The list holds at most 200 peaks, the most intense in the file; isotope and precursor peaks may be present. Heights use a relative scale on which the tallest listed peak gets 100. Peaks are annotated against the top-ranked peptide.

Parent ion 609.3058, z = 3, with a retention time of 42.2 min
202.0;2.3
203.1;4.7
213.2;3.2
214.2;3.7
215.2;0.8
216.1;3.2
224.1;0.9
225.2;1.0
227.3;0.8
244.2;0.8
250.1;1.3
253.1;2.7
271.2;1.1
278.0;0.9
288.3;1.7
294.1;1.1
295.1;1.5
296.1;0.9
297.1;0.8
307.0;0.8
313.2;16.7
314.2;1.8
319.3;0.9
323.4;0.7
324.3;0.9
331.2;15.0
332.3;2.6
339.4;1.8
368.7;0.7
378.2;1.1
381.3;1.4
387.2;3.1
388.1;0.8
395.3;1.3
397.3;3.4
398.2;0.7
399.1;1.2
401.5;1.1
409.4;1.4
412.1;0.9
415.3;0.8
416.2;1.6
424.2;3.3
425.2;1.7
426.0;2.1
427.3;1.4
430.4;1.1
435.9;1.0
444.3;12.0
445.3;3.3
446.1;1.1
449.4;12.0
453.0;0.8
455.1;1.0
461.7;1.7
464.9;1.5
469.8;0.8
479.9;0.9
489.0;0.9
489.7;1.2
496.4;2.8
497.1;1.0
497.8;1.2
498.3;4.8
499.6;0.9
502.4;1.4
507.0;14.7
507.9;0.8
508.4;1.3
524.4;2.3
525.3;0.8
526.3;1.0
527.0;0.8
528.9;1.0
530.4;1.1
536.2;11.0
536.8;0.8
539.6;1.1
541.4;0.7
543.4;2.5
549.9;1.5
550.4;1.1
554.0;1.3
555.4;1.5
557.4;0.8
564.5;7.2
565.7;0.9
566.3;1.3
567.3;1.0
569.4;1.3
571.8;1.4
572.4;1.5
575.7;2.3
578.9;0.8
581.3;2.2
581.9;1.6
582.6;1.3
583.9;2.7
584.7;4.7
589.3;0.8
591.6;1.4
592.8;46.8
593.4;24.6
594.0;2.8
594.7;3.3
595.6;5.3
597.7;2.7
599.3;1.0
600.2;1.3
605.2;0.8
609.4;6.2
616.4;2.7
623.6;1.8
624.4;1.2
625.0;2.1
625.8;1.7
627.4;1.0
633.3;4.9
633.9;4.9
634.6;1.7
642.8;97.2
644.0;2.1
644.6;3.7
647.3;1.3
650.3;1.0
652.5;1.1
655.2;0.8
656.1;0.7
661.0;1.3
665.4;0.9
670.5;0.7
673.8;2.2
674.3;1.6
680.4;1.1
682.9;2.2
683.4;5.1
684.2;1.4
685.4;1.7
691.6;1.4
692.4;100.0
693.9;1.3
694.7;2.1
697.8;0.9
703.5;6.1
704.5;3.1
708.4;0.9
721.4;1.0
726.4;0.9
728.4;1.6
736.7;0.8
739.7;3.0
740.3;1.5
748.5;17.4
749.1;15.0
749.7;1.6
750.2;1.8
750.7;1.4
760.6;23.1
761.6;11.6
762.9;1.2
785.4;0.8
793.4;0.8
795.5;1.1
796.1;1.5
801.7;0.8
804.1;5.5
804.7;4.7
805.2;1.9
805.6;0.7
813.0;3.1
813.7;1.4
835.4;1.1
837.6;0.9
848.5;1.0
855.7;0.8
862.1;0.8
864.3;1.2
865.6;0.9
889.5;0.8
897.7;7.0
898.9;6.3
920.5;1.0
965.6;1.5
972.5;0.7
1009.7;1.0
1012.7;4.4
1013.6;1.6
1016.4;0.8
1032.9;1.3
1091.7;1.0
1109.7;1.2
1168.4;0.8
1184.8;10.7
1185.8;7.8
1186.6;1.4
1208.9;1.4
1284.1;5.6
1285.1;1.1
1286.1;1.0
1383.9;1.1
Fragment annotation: 203.1 b2 | 313.2 b3-H2O | 331.2 b3 | 444.3 b4 | 445.3 b4 isotope | 449.4 y8^2 | 507.0 y9^2 | 536.2 y15-H2O^3 | 543.4 b5 | 564.5 y10^2 | 592.8 y11^2 | 616.4 y5 | 642.8 y12^2 | 703.5 y6 | 704.5 y6 isotope | 748.5 y14^2 | 760.6 y7 | 761.6 y7 isotope | 897.7 y8 | 1012.7 y9 | 1013.6 y9 isotope | 1184.8 y11 | 1185.8 y11 isotope
Top hit: DSQIVVGDDHGSNTLLR
Reliability: 99%
Elemental formula: C75H124N24O29 | Monoisotopic mass: 1824.8966 Da | Precursor error: -0.6 ppm | Share of listed intensity explained: 44% | Cleavages seen: 11 of 16 | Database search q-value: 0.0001

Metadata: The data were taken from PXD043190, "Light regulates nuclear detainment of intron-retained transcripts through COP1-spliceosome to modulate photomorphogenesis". Sample source (organism): Arabidopsis thaliana. The sample: genotype: DCS4 overexpression (Flag tag); treatment: immunoprecipitation bait DCS4 (Flag tag). The digest was prepared with trypsin. Acquired on Orbitrap Fusion with HCD. Low-resolution MS/MS; allow 0.5 m/z on fragment masses.